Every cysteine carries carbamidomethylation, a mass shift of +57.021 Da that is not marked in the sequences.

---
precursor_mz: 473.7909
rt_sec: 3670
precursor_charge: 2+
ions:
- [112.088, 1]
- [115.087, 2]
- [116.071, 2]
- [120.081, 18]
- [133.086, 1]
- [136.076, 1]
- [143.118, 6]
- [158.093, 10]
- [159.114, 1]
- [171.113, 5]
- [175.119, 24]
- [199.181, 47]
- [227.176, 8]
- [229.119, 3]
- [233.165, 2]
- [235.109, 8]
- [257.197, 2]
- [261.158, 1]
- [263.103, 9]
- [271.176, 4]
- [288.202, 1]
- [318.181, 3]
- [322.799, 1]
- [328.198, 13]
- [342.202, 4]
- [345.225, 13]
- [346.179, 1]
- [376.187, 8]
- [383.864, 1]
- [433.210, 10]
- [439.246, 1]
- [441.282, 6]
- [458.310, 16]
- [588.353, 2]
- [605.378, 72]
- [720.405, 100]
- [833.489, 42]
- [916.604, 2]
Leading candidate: ILDFLGIR
Confidence: secure
Lower-ranked matches: none
Modified residues: none | Mass error: +2.6 ppm | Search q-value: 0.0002 | From protein: Nitrogen regulatory protein P-II (TPE_2802, S6A9B3)
Assigned peaks: 112.088: immonium R-17, 120.081: immonium F, 143.118: int(LG-28), 158.093: y1-17, 171.113: int(LG), 175.119: y1, 199.181: a2, 227.176: b2, 229.119: int(LD), 233.165: int(FL-28), 235.109: int(DF-28), 261.158: int(FL), 263.103: int(DF), 271.176: y2-17, 288.202: y2, 318.181: int(FLG), 328.198: y3-17, 342.202: b3, 345.225: y3, 376.187: int(LDF), 433.210: int(DFLG), 441.282: y4-17, 458.310: y4, 588.353: y5-17, 605.378: y5, 720.405: y6, 833.489: y7

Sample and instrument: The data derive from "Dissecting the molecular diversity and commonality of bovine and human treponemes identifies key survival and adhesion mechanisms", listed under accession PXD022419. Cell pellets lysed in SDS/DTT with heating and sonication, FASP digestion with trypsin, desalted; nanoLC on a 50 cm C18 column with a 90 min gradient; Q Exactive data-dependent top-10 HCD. Sample conditions: organism: Treponema pedis; material: cell pellet. The digesting enzyme was trypsin. Instrument of acquisition: Q Exactive.